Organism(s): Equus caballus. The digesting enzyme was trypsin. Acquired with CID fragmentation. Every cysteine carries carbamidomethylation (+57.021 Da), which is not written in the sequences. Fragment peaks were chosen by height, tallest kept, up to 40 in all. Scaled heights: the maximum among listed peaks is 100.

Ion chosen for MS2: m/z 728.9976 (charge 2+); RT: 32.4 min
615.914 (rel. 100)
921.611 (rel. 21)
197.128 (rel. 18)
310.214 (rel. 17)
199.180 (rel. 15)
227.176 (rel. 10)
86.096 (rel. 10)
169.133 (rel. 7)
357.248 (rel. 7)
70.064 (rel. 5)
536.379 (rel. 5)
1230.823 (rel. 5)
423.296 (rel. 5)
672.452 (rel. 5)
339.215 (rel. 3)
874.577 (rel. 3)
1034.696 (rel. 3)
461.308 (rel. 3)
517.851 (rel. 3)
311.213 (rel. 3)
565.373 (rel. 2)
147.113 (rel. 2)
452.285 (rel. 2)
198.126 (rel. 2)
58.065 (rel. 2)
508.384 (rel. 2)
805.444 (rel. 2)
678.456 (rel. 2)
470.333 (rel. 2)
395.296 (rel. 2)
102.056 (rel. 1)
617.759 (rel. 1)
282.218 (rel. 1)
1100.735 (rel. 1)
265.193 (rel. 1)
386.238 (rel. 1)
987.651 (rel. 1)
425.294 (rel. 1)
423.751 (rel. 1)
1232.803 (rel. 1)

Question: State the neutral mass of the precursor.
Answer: By the relation M = (m/z − 1.00728) × 2, M is 1455.981 Da.

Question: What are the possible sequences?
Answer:
* ILPVIPQLIIPIK (prob. 0.99)

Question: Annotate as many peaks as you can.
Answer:
70.064 imm(P)
86.096 imm(L/I)
147.113 y1
169.133 PV-CO internal
197.128 PV internal
199.180 a2
227.176 b2
310.214 LPV internal
357.248 y3
423.296 b4
452.285 IPQL internal
461.308 y8²⁺
470.333 y4
508.384 a5
517.851 y9²⁺
536.379 b5
565.373 PQLII internal
615.914 y11²⁺
672.452 y12²⁺
874.577 b8
921.611 y8
987.651 b9
1034.696 y9
1100.735 b10
1230.823 y11

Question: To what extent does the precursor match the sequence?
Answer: The expected m/z is 728.9969, making the error +1.0 ppm.

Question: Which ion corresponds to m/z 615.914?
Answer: You are looking at y11²⁺ at m/z 615.914, which corresponds to the last 11 residues (PVIPQLIIPIK), charge 2+.

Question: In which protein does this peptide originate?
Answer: Parkin coregulated (PACRG, A0A3Q2HYS0), residues 142 to 154.